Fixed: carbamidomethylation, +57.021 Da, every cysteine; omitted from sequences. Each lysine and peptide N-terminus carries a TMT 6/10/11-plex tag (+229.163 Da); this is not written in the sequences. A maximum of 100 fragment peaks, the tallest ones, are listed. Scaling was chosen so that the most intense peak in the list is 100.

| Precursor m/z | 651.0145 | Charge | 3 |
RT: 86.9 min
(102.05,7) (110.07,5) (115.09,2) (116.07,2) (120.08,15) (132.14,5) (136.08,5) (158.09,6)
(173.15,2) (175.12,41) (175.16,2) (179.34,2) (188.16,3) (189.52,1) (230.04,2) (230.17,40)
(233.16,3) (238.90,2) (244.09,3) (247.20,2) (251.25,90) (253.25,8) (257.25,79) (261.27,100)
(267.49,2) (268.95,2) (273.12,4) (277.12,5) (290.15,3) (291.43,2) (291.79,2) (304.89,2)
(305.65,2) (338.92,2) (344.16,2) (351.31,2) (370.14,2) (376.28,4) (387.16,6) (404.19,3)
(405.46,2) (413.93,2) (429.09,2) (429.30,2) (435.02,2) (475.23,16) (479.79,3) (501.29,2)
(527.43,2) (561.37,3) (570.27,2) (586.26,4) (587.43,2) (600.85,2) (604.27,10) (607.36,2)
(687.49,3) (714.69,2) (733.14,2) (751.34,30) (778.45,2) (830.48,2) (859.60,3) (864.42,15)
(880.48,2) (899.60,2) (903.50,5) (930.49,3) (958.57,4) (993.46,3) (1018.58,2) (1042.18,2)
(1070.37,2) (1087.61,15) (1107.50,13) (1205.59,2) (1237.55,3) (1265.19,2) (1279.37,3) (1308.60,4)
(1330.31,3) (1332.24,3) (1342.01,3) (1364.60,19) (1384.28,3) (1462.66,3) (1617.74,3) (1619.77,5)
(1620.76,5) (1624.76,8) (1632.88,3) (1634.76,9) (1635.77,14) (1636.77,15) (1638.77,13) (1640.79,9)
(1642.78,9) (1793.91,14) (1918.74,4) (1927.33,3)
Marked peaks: E immonium 102.05; F immonium 120.08; y1-NH3 158.09; y1 175.12; cleaved tag 230.17; y2-NH3 273.12; y2 290.15; y3-NH3 387.16; y3 404.19; y4 475.23; b5^2+ 479.79; y5-H2O 586.26; b1 587.43; b7^2+ 600.85; y5 604.27; a3 687.49; y6 751.34; y7 864.42; b5 958.57; y8 993.46; b6 1087.61; y9 1107.50; y12 1364.60
First choice: KGAENELFEANDR (near certain)
Modified residues: only the fixed ones
Precursor error: +0.2 ppm
Explained intensity: 33%
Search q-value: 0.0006
Stretches of unproven order: G2-E4

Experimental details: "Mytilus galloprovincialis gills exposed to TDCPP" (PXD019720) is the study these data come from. In terms of species, the sample is from Mytilus galloprovincialis. Mediterranean mussels were exposed for 7 and 28 days to seawater (control), an acetone solvent control, or 10 µg/L of the flame retardant TDCPP, and their gill proteomes were compared. Gill protein pools from the six treatments were labelled with TMT 6-plex, with one pool per treatment in each of three multiplexed experiments. Each experiment was split into eight high-pH reversed-phase fractions. The sample: run type: fraction series; material: gills; mixed conditions: control, solvent control (acetone) and TDCPP 10 µg/L at 7 and 28 days; extract: high pH reversed-phase peptide fraction; fraction: fraction 3. The protein sample was treated with trypsin for digestion. These spectra were measured on LTQ Orbitrap Elite.